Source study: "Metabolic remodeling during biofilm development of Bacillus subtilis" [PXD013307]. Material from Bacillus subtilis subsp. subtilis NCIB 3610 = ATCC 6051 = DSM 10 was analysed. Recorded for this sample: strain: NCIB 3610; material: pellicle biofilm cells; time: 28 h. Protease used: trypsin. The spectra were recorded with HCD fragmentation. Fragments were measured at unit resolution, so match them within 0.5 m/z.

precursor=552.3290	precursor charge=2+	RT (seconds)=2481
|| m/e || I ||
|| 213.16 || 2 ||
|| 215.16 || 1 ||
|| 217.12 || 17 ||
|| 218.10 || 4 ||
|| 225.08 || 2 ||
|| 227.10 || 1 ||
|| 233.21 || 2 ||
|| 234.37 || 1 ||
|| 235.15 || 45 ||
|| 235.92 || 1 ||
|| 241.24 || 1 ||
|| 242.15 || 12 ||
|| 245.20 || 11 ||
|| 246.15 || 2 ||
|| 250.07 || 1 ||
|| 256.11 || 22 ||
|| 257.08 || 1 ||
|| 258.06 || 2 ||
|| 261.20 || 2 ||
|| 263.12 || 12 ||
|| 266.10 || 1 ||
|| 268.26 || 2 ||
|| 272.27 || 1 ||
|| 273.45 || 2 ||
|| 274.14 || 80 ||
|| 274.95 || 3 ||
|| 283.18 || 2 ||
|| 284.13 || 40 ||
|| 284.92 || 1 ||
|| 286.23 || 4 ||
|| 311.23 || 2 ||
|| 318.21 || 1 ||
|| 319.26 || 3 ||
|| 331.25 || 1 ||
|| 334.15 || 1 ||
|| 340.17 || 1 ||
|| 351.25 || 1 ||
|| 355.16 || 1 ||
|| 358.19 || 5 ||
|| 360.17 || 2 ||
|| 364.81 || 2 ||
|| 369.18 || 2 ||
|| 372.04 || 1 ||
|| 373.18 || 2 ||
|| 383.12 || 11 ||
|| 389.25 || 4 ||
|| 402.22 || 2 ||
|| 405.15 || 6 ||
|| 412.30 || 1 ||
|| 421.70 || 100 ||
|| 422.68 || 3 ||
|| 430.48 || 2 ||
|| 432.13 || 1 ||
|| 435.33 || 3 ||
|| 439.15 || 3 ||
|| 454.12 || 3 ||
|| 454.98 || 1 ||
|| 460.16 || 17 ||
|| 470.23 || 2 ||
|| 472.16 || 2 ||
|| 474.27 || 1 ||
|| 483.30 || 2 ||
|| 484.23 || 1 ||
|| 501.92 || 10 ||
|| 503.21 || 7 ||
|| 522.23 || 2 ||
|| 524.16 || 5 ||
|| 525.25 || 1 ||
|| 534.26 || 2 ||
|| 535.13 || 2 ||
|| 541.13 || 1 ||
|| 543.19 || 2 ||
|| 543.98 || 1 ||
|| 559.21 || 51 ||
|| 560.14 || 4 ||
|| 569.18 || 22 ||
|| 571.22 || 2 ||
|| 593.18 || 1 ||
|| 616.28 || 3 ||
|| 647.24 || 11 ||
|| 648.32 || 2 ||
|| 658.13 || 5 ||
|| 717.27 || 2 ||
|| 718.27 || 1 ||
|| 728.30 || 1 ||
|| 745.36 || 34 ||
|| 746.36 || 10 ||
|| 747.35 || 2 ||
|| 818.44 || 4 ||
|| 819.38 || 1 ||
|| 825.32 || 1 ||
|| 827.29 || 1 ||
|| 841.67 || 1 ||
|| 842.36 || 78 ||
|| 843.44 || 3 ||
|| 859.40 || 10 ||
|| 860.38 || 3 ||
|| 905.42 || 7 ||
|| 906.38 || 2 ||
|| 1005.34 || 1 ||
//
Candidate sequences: {"MLLVSGTALAK": "firm, 99%"}
Molecular formula: C49H90N12O14S; Calculated monoisotopic mass: 1102.6420 Da; Mass error: +1.3 ppm; Explained intensity: 9%; From protein: 5-dehydro-2-deoxygluconokinase (iolC, P42414); Protein positions: 140-150; Organism: Bacillus subtilis; Observed mass: 1102.643 Da; Order not shown by the fragments: M1-L2, S5-G6, T7-K11
Labelled peaks: 503.21 = y5; 647.24 = y7; 859.40 = y9; 245.20 = b2; 358.19 = b3; 439.15 = b4-H2O; 217.12 = a2; 648.32 = y7 isotope; 860.38 = y9 isotope